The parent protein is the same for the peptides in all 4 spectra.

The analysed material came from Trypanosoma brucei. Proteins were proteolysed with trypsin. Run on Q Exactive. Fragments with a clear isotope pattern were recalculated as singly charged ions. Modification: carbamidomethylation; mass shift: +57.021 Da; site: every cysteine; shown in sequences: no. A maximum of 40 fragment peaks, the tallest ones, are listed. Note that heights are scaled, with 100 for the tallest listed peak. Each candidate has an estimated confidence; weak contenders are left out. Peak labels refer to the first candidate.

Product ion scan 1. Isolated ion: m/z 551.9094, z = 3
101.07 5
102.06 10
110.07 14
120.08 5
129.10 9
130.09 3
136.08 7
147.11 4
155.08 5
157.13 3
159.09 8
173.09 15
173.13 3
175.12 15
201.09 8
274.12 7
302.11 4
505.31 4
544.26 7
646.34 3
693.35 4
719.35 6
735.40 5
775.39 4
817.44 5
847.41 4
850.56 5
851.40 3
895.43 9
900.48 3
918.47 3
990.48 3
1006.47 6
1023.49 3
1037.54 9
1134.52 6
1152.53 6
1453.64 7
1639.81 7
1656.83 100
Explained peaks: y1 +R at 175.12, y4 +TTK at 505.31, y6 +TE at 735.40, y7 +C at 895.43, y8 +Q at 1023.49, y9 +E at 1152.53, y11 +DW at 1453.64, b2 +AE at 201.09, y8-NH3 at 1006.47, y9-H2O at 1134.52, a2 at 173.09, imm Q at 101.07, imm E at 102.06, imm W at 159.09
Likeliest peptide: AEDWEQCTETTKR
Estimated probability: 99%

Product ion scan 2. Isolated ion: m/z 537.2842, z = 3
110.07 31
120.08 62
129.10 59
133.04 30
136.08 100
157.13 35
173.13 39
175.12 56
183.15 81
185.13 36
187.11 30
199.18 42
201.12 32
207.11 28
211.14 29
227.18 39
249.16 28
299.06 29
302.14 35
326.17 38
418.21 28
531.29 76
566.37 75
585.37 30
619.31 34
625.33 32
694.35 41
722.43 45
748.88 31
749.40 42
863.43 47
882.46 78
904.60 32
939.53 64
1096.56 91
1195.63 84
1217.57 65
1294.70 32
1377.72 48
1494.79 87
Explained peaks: y5 at 585.37, y6 +H at 722.43, y7 +C at 882.46, y9 +DV at 1096.56, y10 +V at 1195.63, y11 +V at 1294.70, y13++ +SD at 748.88, b2 +IS at 201.12, b13 at 1494.79, a2 at 173.13, precursor-H2O+++ at 531.29, internal-SDV at 302.14, imm H at 110.07, imm C(cam) at 133.04
Likeliest peptide: ISDVVDVCHSLLRP
Estimated probability: 99%

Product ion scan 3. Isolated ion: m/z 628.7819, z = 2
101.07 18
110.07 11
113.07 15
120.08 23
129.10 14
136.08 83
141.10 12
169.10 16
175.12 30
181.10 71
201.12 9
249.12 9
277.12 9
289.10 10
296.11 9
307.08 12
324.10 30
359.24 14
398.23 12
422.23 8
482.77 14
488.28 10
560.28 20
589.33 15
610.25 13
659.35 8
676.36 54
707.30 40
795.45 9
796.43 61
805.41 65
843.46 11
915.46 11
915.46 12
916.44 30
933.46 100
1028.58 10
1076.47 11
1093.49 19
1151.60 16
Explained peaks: y1 +R at 175.12, y3 +AL at 359.24, y4 +E at 488.28, y5 +T at 589.33, y6 +S at 676.36, y7 +E at 805.41, y8 +Q at 933.46, y9 +C at 1093.49, b2 +YC at 324.10, y8-H2O at 915.46, y8-NH3 at 916.44, y9-NH3 at 1076.47, a2 at 296.11, internal-CQ at 289.10, imm Q at 101.07, imm Y at 136.08
Likeliest peptide: YCQESTEALR
Estimated probability: 99%

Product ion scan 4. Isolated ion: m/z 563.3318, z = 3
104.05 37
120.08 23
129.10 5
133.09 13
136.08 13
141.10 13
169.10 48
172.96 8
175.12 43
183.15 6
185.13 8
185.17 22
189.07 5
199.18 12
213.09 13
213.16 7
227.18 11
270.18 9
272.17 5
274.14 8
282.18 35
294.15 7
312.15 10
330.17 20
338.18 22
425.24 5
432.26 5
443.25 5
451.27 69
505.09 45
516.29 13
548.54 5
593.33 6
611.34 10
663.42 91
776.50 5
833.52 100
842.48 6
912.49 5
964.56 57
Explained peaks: y1 +R at 175.12, y2 +Y at 338.18, y3 +I at 451.27, y5 +VL at 663.42, y6 +I at 776.50, y7 +G at 833.52, y8 +M at 964.56, b3 +ETV at 330.17, b4 +I at 443.25, b6 +PA at 611.34, b9 +LMG at 912.49, b2-H2O at 213.09, b3-H2O at 312.15, b4-H2O at 425.24, b6-H2O at 593.33, internal-PA-CO at 141.10, internal-PA at 169.10, internal-AL at 185.13, internal-VI-CO at 185.17, internal-MG at 189.07, internal-LI-CO at 199.18, internal-VI at 213.16, internal-LI at 227.18, internal-GIV at 270.18, internal-IPA at 282.18, imm M at 104.05, imm Y at 136.08
Likeliest peptide: ETVIPALMGIVLIYR
Estimated probability: 99%

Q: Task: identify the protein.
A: Uncharacterized protein (Tb09.160.5670, Q38EI1).

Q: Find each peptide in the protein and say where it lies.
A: ETVIPALMGIVLIYR (58-72), AEDWEQCTETTKR (227-239), YCQESTEALR (1042-1051), ISDVVDVCHSLLRP (1338-1351).

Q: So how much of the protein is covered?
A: Sequence coverage is 4% (52 of 1351 residues).